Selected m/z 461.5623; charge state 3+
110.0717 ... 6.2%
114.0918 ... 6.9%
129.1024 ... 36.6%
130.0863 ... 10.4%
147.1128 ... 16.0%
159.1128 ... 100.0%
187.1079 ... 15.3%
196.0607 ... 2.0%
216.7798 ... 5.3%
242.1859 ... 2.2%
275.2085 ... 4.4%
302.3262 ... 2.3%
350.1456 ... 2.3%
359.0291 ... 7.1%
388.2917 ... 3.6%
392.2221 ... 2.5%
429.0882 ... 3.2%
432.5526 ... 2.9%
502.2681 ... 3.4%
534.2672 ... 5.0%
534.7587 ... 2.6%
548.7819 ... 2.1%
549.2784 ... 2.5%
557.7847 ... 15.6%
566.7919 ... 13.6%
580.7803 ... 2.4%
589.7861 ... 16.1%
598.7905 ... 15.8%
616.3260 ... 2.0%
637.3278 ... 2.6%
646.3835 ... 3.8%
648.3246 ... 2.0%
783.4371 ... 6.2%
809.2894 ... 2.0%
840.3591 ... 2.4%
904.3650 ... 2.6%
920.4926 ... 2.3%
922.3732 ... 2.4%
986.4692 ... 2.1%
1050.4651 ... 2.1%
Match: SVEM[Oxidation]HHEELKK (0.99)
Mass error: -0.7 ppm
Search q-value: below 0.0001
Source protein: Elongation factor 1-alpha (QR46_4633, A0A132NMZ1)
Location: 280-290
Organism: Giardia duodenalis
Precursor neutral mass: 1381.665 Da
Stretches of unproven order: none
Ions assigned: 147.11 y1+; 275.21 y2+; 388.29 y3+; 646.38 y5+; 783.44 y6+; 392.22 y6++; 920.49 y7+; 534.27 y8++; 598.79 y9++; 648.32 y10++; 432.55 y10+++; 187.11 b2+; 129.10 y1-H2O+; 130.09 y1-NH3+; 502.27 y8-CH4SO++; 566.79 y9-CH4SO++; 589.79 y9-H2O++; 616.33 y10-CH4SO++; 159.11 a2+; 242.19 internal LK; 110.07 imm H

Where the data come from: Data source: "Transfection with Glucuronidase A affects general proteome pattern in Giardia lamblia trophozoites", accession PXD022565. The analysed material came from Giardia duodenalis assemblage B. Sample details: strain: WBC6; material: trophozoites; genotype: wild type (untransfected); medium: modified TYI-S-33. Peptides were generated by digestion with trypsin. Spectra from Q Exactive HF, fragmentation method HCD.